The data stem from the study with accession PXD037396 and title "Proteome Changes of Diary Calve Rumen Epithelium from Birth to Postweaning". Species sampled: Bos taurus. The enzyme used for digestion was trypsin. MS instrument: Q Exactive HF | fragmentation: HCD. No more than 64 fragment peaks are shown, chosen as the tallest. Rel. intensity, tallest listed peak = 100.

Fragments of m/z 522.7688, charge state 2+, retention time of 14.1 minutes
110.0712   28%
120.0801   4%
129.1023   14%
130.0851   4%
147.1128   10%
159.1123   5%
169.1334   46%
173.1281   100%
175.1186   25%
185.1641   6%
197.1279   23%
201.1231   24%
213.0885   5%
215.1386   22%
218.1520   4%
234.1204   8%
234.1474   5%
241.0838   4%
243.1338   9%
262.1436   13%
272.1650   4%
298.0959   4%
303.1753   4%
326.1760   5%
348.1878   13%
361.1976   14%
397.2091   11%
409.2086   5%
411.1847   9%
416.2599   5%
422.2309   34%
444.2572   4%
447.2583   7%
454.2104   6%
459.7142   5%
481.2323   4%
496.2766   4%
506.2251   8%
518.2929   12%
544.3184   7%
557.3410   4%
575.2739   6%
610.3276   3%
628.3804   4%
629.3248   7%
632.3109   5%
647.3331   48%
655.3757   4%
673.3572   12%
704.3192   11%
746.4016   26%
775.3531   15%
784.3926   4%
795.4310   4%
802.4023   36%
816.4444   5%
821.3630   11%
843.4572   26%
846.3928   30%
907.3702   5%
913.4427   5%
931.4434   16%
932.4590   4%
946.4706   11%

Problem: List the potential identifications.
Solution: LEEEQLQR
Certainty: almost certain
Also possible: none in contention

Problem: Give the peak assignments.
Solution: y6 = 802.4023, y1 = 175.1186, a2 = 215.1386, y7 = 931.4434, y5 = 673.3572, b2 = 243.1338, y4 = 544.3184, y3 = 416.2599, y7-18 = 913.4427, y6-18 = 784.3926, y2 = 303.1753
Probably co-isolated: TVPVEAVNSK, charge 2, m/z 522.29; its peaks: y1 = 147.1128, b2 = 201.1231, y3 = 348.1878, y5 = 518.2929, y6 = 647.3331, y7 = 746.4016, y8 = 843.4572